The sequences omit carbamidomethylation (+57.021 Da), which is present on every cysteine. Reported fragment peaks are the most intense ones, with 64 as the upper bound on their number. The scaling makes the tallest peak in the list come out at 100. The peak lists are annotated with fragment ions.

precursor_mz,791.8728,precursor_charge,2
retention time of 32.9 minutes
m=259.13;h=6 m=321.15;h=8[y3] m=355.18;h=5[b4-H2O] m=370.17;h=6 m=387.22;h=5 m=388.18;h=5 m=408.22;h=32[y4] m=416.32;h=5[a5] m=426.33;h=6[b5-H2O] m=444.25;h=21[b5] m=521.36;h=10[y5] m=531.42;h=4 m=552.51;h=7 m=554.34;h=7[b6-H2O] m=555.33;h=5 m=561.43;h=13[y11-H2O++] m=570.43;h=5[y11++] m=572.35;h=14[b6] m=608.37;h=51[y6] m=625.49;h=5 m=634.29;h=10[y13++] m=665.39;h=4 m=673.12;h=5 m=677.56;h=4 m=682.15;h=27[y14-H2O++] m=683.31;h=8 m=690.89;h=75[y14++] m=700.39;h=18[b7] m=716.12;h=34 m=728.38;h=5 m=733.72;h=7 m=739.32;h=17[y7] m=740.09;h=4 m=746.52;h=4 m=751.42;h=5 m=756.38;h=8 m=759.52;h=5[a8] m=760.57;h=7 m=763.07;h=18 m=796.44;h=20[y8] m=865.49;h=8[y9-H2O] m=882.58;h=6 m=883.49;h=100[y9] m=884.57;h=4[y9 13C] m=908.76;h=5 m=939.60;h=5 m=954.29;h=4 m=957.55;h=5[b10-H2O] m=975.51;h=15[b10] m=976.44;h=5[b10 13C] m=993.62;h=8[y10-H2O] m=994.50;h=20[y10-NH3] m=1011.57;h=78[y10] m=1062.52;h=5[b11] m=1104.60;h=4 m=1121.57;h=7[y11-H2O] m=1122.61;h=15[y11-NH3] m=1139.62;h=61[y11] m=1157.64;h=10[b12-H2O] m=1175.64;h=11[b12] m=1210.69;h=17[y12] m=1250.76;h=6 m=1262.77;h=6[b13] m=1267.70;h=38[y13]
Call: SDIGAQQSGMSLSSSK
Certainty: 99%
Alternative assignments: -
Mods: none
Precursor error: +0.4 ppm
Intensity explained: 80%
Organism: Rattus norvegicus
Precursor neutral mass: 1581.731 Da
Order taken from the database: S1-D2, S14-K16

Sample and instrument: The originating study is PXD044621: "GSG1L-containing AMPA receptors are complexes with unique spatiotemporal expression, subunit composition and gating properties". Sample source (organism): Rattus norvegicus. Conditions of this sample: material: brain membranes; extract: affinity purified protein complexes, in-gel tryptic digest. The protein sample was treated with trypsin for digestion. Recorded on LTQ Orbitrap Elite. Fragments were measured at unit resolution, so match them within 0.5 m/z.